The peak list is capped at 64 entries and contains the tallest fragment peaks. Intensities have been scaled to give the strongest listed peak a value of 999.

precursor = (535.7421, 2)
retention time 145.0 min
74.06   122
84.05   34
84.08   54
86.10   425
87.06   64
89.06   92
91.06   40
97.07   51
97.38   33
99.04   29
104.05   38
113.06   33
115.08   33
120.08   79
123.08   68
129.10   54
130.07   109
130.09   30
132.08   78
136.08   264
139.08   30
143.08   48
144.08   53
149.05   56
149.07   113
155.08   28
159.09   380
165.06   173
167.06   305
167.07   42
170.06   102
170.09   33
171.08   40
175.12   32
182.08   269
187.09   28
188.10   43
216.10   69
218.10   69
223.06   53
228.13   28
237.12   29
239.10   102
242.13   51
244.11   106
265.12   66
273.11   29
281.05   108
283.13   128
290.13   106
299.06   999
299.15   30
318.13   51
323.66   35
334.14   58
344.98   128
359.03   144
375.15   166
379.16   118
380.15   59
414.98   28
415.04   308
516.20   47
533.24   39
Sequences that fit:
* WMGWINTY [90%]
PTMs: none
Molecular formula: C52H67N11O12S
Calculated mass: 1069.4691 Da
Cleavages seen: 4 of 7
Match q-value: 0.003
Peptide ends: one end was not made by the enzyme
Annotated peaks:
74.06,immonium T
86.10,immonium L/I
87.06,immonium N
104.05,immonium M
136.08,immonium Y
159.09,immonium W
182.08,y1
265.12,y2-H2O
283.13,y2
290.13,a2
318.13,b2
375.15,b3
379.16,y3-H2O
380.15,y3-NH3

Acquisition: enzyme=trypsin. The instrument was Q Exactive HF, and the fragmentation method was HCD.